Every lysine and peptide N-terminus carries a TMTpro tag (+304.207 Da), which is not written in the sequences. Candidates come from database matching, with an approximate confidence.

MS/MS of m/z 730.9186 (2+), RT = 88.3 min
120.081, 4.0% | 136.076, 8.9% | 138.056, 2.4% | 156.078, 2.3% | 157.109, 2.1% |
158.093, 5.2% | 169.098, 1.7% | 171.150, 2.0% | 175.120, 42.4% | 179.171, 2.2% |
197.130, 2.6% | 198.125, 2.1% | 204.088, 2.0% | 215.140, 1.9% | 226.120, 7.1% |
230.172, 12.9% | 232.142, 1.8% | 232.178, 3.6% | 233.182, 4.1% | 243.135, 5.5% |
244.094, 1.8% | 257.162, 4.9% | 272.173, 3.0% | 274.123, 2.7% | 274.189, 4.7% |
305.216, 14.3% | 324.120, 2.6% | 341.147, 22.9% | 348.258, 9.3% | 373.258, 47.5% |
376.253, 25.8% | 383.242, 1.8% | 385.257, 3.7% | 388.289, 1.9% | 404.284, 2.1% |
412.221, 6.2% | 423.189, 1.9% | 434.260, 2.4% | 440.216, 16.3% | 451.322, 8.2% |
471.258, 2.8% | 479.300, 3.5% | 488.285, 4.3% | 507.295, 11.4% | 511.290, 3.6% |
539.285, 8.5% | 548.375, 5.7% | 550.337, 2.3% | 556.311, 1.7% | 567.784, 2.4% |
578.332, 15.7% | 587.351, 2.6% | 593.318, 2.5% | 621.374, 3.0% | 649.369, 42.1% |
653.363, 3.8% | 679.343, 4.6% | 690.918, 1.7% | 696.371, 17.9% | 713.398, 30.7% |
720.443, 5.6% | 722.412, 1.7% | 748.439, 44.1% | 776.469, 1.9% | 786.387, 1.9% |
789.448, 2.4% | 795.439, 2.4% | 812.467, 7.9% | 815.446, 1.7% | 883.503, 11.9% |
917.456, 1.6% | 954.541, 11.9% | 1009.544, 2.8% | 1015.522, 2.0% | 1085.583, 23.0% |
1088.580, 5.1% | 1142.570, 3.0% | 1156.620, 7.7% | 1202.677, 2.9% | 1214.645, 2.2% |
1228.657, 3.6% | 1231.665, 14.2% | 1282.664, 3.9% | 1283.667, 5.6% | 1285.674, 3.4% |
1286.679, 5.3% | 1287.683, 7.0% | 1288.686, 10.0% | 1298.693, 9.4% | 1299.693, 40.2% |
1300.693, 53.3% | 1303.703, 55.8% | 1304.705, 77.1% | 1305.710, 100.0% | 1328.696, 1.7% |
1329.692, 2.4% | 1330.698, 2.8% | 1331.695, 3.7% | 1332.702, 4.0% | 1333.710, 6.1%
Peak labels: 175.120 y1 +R | 274.189 y2 +V | 373.258 y3 +V | 488.285 y4 +D | 713.398 y6 +PQ | 812.467 y7 +V | 883.503 y8 +A | 954.541 y9 +A | 1085.583 y10 +M | 376.253 b1 +A | 507.295 b2 +M | 578.332 b3 +A | 649.369 b4 +A | 748.439 b5 +V | 1088.580 b8 +PQD | 157.109 y1-H2O | 158.093 y1-NH3 | 257.162 y2-NH3 | 471.258 y4-NH3 | 696.371 y6-NH3 | 795.439 y7-NH3 | 348.258 a1 | 479.300 a2 | 550.337 a3 | 621.374 a4 | 720.443 a5 | 274.123 int. MAA | 341.147 int. PQD | 440.216 int. VPQD | 539.285 int. PQDVV | 305.216 cleaved tag
Proposed peptide: AMAAVPQDVVR (confidence 0.99)
Monoisotopic mass: 1459.8142 Da | Error: +5.8 ppm | Intensity explained: 44% | Cleavages seen: 9 of 10 | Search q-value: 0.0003 | Protein match: BOS complex subunit NCLN (Ncln, Q8VCM8) | Taxon: Mus musculus

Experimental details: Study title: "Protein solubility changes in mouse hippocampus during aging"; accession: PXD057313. organism=Mus musculus. The sample: run type: fraction series; material: hippocampus; fraction: 40. Proteins were digested with trypsin. Mass spectrometer: Orbitrap Exploris 480. Fragmentation method: HCD.